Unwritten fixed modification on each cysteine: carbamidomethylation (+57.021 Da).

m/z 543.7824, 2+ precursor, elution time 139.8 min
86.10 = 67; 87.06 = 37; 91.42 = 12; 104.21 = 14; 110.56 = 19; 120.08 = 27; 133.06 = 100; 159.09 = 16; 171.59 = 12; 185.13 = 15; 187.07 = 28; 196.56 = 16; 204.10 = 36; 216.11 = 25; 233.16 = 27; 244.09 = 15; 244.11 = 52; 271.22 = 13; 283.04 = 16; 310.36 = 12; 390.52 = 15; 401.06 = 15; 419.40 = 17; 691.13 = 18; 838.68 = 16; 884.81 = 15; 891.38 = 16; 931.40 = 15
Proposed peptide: GWVDQILAAN
Estimated probability: 90%
Precursor error: -0.3 ppm
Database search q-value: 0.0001
Neutral mass: 1085.550 Da
Residues the ladder does not order: G1-W2, V3-A8
Marked peaks:
86.10 = 67 (immonium L/I); 87.06 = 37 (immonium N); 91.42 = 12 (none); 104.21 = 14 (none); 110.56 = 19 (none); 120.08 = 27 (none); 133.06 = 100 (y1); 159.09 = 16 (immonium W); 171.59 = 12 (none); 185.13 = 15 (internal-LA); 187.07 = 28 (y2-NH3); 196.56 = 16 (none); 204.10 = 36 (y2); 216.11 = 25 (a2); 233.16 = 27 (none); 244.09 = 15 (internal-DQ); 244.11 = 52 (b2); 271.22 = 13 (none); 283.04 = 16 (none); 310.36 = 12 (none); 390.52 = 15 (none); 401.06 = 15 (none); 419.40 = 17 (none); 691.13 = 18 (none); 838.68 = 16 (none); 884.81 = 15 (none); 891.38 = 16 (none); 931.40 = 15 (none)

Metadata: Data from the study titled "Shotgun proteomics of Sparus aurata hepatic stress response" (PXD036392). Origin (species): Sparus aurata. Recorded for this sample: material: liver; trial: overcrowding; time: 54 days. Proteins were subjected to digestion with trypsin. Tandem mass spectra were obtained on Q Exactive.